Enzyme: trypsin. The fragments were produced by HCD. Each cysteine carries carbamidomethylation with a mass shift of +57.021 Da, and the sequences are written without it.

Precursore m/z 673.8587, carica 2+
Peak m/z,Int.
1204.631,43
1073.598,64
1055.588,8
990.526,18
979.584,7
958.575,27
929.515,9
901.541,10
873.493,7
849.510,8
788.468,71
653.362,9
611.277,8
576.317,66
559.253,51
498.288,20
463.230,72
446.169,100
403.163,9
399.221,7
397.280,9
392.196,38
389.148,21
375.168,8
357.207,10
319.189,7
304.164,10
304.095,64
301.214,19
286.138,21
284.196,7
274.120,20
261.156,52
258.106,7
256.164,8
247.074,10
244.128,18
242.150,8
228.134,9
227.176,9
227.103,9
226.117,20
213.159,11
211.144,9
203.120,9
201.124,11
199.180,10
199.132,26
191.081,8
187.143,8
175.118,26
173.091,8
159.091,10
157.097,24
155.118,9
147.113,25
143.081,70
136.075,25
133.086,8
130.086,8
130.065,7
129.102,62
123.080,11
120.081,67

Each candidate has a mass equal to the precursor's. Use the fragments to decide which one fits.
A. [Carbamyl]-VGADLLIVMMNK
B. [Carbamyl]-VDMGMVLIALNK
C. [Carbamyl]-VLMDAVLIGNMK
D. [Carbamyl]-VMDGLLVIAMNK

Final answer: D, [Carbamyl]-VMDGLLVIAMNK. Matches (b and y ions) = 5 for A, 9 for B, 5 for C and 15 for D.

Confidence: 99%
Ions assigned:
m/z 147.113: y1
m/z 261.156: y2
m/z 392.196: y3
m/z 463.230: y4
m/z 576.317: y5
m/z 788.468: y7
m/z 901.541: y8
m/z 958.575: y9
m/z 1073.598: y10
m/z 1204.631: y11
m/z 143.081: b1
m/z 274.120: b2
m/z 389.148: b3
m/z 446.169: b4
m/z 559.253: b5
m/z 129.102: y1-H2O
m/z 130.086: y1-NH3
m/z 244.128: y2-NH3
m/z 375.168: y3-NH3
m/z 1055.588: y10-H2O
m/z 199.180: LL-CO internal
m/z 213.159: LV internal
m/z 227.176: LL internal
m/z 247.074: MD internal
m/z 284.196: GLL internal
m/z 286.138: DGL internal
m/z 304.095: MDG internal
m/z 397.280: LVIA internal
m/z 399.221: DGLL internal